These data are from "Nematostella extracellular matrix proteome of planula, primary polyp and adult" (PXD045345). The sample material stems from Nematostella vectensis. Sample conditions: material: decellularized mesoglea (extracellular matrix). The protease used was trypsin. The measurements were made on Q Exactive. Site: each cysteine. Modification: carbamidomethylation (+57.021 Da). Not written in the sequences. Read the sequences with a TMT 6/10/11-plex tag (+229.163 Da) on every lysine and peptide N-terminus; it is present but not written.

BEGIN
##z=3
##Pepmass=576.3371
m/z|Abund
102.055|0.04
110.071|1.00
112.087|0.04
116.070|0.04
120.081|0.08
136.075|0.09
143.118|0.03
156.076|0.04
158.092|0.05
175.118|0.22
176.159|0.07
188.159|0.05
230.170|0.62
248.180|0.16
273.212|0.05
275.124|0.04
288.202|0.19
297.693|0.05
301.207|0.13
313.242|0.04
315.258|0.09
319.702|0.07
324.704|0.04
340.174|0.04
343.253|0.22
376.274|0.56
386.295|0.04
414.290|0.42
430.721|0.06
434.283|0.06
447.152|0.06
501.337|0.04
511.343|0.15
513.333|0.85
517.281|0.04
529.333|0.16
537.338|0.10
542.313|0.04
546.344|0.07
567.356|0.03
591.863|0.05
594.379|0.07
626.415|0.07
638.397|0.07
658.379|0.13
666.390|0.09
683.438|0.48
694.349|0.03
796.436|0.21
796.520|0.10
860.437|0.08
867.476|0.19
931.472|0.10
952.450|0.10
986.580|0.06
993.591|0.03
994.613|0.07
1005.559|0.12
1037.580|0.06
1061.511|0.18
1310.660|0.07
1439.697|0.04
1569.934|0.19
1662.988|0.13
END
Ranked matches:
#1 ALPM[Oxidation]SDAIGLHK 98%
Modified residues: oxidation on M4 | Chemical formula: C71[13C]8H133N17[15N]2O21S | Theoretical neutral mass: 1725.9853 Da | Precursor error: +2.4 ppm | Intensity explained: 61% | Taxon: Nematostella vectensis | Order not fixed by the main ion series: S5-D6
Labelled peaks: 110.071 [imm. H] | 230.170 [tag ion] | 273.212 [a1] | 301.207 [b1] | 376.274 [y1] | 386.295 [a2] | 414.290 [b2] | 434.283 [y6(2+)] | 447.152 [int PM[Oxidation]SD] | 511.343 [b3] | 513.333 [y2] | 594.379 [b4-CH4SO] | 626.415 [y3] | 658.379 [b4] | 683.438 [y4] | 796.436 [b6-CH4SO] | 796.520 [y5] | 860.437 [b6] | 867.476 [b7-CH4SO] | 931.472 [b7] | 1037.580 [b9-CH4SO]